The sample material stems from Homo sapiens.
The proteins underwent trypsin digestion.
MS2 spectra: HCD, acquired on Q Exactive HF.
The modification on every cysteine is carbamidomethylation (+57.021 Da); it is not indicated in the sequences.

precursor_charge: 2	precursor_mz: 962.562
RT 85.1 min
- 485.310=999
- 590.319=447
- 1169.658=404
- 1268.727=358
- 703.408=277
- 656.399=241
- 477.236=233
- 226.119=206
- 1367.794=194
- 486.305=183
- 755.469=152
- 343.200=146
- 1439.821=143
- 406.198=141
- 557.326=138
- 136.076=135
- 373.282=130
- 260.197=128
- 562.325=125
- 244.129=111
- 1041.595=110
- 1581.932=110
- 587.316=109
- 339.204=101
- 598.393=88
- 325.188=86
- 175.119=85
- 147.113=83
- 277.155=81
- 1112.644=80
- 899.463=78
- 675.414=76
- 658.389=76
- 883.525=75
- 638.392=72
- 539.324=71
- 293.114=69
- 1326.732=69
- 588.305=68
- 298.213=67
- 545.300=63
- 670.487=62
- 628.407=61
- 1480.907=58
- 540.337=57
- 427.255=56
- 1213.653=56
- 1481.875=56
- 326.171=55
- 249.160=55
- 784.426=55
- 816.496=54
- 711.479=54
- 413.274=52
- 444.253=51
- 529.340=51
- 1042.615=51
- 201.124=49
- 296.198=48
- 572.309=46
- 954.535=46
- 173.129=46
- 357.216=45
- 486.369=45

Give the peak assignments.
147.113 → y1
260.197 → y2
485.310 → y4
598.393 → y5
711.479 → y6
1041.595 → y9
1112.644 → y10
1169.658 → y11
1268.727 → y12
1367.794 → y13
1581.932 → y15
244.129 → b2
343.200 → b3
444.253 → b4
557.326 → b5
656.399 → b6
755.469 → b7
883.525 → b9
1213.653 → b12
1326.732 → b13
1439.821 → b14
226.119 → b2-H2O
325.188 → b3-H2O
326.171 → b3-NH3
539.324 → b5-H2O
638.392 → b6-H2O
529.340 → a5
628.407 → a6
173.129 → VT-CO internal
201.124 → VT internal
339.204 → IPQ internal

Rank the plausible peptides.
DKVTLVVGASQDIIPQLK (99%)

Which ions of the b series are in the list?
b2, b3, b4, b5, b6, b7, b9, b12, b13 and b14.

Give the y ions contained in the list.
y1, y2, y4, y5, y6, y9, y10, y11, y12, y13 and y15.

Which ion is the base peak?
m/z 485.310 represents y4, namely the last 4 residues (PQLK), charge 1+.

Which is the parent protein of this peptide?
Catechol O-methyltransferase (COMT, P21964), residues 160 to 177.